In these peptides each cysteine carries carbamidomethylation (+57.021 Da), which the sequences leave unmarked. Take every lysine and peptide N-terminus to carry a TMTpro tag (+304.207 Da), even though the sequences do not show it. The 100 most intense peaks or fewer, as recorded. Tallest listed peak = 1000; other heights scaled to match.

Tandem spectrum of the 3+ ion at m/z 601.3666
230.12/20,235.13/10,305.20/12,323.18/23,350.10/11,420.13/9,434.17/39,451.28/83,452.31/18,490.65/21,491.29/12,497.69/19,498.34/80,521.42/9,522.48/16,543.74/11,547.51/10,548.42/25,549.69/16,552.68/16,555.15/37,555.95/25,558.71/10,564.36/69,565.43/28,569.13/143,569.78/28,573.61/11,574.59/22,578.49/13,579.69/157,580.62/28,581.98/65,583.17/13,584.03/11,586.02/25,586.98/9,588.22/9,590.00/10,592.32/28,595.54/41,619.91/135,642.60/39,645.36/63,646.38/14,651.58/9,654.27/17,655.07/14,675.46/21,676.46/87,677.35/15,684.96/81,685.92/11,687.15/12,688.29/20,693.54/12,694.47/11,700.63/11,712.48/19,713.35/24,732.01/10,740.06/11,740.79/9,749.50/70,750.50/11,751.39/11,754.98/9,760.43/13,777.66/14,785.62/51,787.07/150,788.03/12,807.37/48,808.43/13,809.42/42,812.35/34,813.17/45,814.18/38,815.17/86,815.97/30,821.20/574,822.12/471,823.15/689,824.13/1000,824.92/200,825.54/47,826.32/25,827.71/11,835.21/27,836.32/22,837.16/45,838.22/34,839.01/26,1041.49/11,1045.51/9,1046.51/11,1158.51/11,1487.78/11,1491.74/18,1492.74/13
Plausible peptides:
1. EKENELK (fairly confident)
Molecular formula: C61[13C]21H139N13[15N]6O24; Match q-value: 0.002; Measured neutral mass: 1801.078 Da; Order not shown by the fragments: K2-E3
Annotated peaks:
y1: 451.28
y1 13C: 452.31
b3++: 498.34
b4++: 555.15
y2: 564.36
y2 13C: 565.43
precursor-H2O+++: 595.54
b5++: 619.91
y3-H2O: 675.46
b6++ or y3-NH3: 676.46
y6++: 684.96
y4: 807.37
y4 13C: 808.43

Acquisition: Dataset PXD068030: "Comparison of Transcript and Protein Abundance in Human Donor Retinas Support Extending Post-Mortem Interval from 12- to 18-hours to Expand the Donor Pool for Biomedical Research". The sample was prepared from Homo sapiens. The sample was digested using trypsin. Measured on Orbitrap Eclipse (CID). MS2 resolution: low (0.5 m/z tolerance).